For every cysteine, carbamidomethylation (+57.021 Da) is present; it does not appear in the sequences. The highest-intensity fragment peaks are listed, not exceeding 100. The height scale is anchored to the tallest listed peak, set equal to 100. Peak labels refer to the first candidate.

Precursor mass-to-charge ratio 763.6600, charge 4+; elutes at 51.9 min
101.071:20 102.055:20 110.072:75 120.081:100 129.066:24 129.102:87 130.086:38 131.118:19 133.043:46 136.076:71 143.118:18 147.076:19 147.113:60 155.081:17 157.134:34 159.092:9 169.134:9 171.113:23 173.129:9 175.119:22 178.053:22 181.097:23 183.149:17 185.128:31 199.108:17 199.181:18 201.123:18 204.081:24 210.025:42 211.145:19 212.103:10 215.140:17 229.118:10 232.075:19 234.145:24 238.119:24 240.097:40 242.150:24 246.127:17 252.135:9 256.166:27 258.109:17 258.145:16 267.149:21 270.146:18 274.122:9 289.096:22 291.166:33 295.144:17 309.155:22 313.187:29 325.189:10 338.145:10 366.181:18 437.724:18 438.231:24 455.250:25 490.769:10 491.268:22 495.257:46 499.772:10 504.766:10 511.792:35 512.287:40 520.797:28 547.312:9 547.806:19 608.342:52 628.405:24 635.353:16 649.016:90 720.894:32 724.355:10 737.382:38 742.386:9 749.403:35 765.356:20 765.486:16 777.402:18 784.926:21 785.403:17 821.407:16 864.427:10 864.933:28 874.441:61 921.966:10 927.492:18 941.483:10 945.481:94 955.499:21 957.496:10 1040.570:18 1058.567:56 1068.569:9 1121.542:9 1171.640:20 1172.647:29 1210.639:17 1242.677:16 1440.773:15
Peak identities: 101.071 -> Q immonium | 102.055 -> a1 | 110.072 -> H immonium | 120.081 -> F immonium | 129.066 -> int(AG) | 129.102 -> y1-H2O | 130.086 -> y1-NH3 | 133.043 -> C(cam) immonium | 143.118 -> int(GL-CO) | 147.113 -> y1 | 155.081 -> int(GP) | 157.134 -> int(IA-CO) | 171.113 -> int(GL) | 181.097 -> int(PT-H2O) | 185.128 -> int(IA) | 199.108 -> int(PT) | 204.081 -> int(CA-CO) | 232.075 -> int(CA) | 234.145 -> y2 | 240.097 -> b2-H2O | 246.127 -> int(IC-CO) | 252.135 -> int(PTA-H2O) | 256.166 -> int(IAA) | 258.109 -> b2 | 270.146 -> int(PTA) | 274.122 -> int(IC) | 289.096 -> int(CAG) | 291.166 -> y3 | 338.145 -> int(AHE) | 437.724 -> y8(2+) | 438.231 -> y4 | 495.257 -> y5 | 608.342 -> y6 | 720.894 -> y14(2+) | 737.382 -> y7 | 742.386 -> b13(2+) | 749.403 -> y15(2+) | 784.926 -> y16(2+) | 785.403 -> b6 | 864.933 -> y17(2+) | 874.441 -> y8 | 945.481 -> y9 | 955.499 -> b8 | 1040.570 -> y10-H2O | 1058.567 -> y10 | 1068.569 -> b9 | 1171.640 -> y11 | 1210.639 -> b11 | 1242.677 -> y12 | 1440.773 -> y14
Top candidate: EQENRKGLIAAICAGPTALLAHEIGFGSK (confidence 99%)
Chemical formula: C133H219N39O41S; Theoretical neutral mass: 3050.5971 Da; Error: +4.5 ppm; Matched intensity: 60%; Backbone bonds with an ion: 21 of 28; Protein's organism: Homo sapiens; Measured neutral mass: 3050.611 Da

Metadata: Sampled organism(s): Homo sapiens. The sample: material: ejaculated spermatozoa. The digest was prepared with trypsin. Fragmented using HCD.